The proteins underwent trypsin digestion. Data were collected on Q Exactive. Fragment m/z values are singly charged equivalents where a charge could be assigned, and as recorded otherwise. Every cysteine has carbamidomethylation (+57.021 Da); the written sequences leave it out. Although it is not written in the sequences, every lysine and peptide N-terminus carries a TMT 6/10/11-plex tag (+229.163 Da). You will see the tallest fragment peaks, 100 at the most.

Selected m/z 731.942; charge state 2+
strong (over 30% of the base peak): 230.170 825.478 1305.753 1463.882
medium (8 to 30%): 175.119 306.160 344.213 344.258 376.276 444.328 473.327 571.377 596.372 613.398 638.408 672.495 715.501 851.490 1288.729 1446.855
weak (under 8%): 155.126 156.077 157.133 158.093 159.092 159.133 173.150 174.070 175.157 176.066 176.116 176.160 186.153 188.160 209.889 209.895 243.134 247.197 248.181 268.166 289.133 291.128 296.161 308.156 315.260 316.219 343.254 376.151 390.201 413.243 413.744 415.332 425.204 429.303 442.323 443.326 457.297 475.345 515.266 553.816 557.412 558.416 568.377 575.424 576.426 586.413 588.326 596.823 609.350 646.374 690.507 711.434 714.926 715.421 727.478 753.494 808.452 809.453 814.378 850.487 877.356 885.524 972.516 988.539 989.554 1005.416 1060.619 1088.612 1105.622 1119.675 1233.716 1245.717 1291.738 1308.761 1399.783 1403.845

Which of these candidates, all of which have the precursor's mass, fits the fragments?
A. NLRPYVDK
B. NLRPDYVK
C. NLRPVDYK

B, peptide NLRPDYVK.

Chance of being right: 0.95
Labelled peaks: 825.478 -> b5; 230.170 -> tag ion; 638.408 -> y3; 376.276 -> y1; 344.213 -> b1; 596.372 -> b3-NH3; 613.398 -> b3; 850.487 -> y5; 457.297 -> b2; 808.452 -> b5-NH3; 429.303 -> a2; 475.345 -> y2; 316.219 -> a1; 989.554 -> y6-NH3; 1119.675 -> y7; 413.243 -> b5++; 376.151 -> internal PDY; 988.539 -> b6